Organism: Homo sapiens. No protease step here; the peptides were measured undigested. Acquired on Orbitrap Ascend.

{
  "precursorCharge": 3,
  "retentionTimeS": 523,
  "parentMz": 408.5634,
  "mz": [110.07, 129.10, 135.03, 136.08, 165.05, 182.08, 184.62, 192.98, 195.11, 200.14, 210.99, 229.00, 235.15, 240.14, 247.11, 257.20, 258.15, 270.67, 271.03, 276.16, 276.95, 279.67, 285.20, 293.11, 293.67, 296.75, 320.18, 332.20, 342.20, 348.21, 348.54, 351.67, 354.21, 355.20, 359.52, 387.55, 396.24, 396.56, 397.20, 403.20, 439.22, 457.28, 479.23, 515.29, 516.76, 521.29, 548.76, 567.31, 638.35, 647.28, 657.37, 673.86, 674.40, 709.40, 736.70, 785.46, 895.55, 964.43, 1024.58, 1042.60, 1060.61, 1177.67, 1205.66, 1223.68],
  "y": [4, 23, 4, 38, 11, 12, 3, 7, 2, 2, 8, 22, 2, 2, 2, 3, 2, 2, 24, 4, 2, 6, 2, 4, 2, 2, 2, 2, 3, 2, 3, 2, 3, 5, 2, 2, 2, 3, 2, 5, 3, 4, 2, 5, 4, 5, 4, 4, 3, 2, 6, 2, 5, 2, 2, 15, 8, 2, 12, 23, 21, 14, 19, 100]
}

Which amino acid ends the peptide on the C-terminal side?
That is tyrosine (Y).

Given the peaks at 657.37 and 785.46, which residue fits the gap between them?
The two peaks differ by 128.09; this matches lysine (K), residue mass 128.09.

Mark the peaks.
ion	m/z
imm(Y)	136.08
y1	182.08
b3-18(2+)	184.62
b4(2+)	258.15
b2	285.20
y2-18	293.11
b5(2+)	293.67
b6-18(2+)	320.18
y6(2+)	355.20
y3	439.22
b8(2+)	457.28
b4	515.29
y4	567.31
y5	638.35
b6	657.37
y6	709.40
b7	785.46
b8-18	895.55
b9-18	1024.58
b9	1042.60
prec	1223.68

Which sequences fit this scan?
RKTEAAKKEY
Assignment confidence: firm

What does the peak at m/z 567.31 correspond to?
m/z 567.31 is y4: the last 4 residues (KKEY), charge 1+.

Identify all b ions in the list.
b2, b4, b5, b6, b7, b8 and b9.